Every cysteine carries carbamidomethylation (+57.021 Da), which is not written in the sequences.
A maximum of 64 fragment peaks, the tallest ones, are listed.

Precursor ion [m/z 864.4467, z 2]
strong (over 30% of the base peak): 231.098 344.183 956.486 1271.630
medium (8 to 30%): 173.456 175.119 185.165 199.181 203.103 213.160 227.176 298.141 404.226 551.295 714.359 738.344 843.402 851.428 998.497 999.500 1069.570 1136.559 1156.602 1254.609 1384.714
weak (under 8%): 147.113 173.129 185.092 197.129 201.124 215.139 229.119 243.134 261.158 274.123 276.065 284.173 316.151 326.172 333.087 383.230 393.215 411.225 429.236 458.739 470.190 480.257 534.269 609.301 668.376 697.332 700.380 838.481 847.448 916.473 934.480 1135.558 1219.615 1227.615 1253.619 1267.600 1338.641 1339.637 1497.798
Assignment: TELLN[+0.9840]SILEYFGTAR
Conf.: 99%
Matched intensity: 70%
Bond coverage: 11 of 14
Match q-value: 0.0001
From protein: Tryptophan--tRNA ligase (trpS, Q8RGA3)
Species: Fusobacterium nucleatum
Marked peaks:
173.129 → int. SI-CO
175.119 → y1
199.181 → int. LL-CO
201.124 → int. SI
203.103 → a2
215.139 → int. EL-CO
227.176 → int. LL
229.119 → int. LN[+0.9840]
231.098 → b2
243.134 → int. EL
298.141 → int. LN[+0.9840]S-H2O
316.151 → int. LN[+0.9840]S
326.172 → b3-H2O
344.183 → b3
404.226 → y4
429.236 → int. LLN[+0.9840]S
534.269 → y5-NH3
551.295 → y5
697.332 → y6-NH3
714.359 → y6
843.402 → y7
956.486 → y8
1069.570 → y9
1156.602 → y10
1253.619 → y11-H2O
1254.609 → y11-NH3
1271.630 → y11
1384.714 → y12
1497.798 → y13

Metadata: Species of origin: Fusobacterium nucleatum subsp. nucleatum ATCC 23726. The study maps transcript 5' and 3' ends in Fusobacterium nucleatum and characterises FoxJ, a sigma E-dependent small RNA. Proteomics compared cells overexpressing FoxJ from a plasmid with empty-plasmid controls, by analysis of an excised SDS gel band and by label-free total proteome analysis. The sample: strain: ATCC 23726; material: cells; genome: NZ_CP028109.1. Digestion enzyme: trypsin. Fragment spectra were generated by HCD and measured on Orbitrap Fusion.